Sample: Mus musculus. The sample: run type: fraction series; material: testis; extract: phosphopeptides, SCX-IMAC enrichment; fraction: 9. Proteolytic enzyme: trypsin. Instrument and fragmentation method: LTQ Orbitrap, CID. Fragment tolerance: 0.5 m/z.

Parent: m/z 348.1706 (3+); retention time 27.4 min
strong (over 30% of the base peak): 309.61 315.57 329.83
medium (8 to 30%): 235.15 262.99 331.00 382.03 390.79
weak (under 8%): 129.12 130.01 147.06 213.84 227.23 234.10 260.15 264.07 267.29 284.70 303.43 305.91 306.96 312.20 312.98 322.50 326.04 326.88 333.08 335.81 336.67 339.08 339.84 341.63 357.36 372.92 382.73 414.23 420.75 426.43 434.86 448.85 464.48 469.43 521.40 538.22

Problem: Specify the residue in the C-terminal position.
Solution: Lysine, written K.

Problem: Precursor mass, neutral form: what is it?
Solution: Subtract 1.00728 from the m/z and multiply the result by 3: 1041.490 Da.

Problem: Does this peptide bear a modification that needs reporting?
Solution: Yes, specifically phosphorylation on S5.

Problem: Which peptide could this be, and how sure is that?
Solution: DFQKS[Phospho]PIK
Estimated probability: 99%

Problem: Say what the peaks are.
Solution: 147.06 y1; 326.88 y5²⁺; 390.79 y6²⁺; 464.48 y7²⁺; 262.99 b2; 339.08 y3-H2O; 213.84 y4-H3PO4²⁺; 341.63 y6-H3PO4²⁺; 235.15 a2; 382.03 y6-H2O²⁺ or y6-NH3²⁺; 315.57 prec-H3PO4³⁺

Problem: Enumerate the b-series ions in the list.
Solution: b2.

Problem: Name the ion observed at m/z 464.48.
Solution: m/z 464.48 is identified as y7²⁺, representing the last 7 residues (FQKSPIK), charge 2+.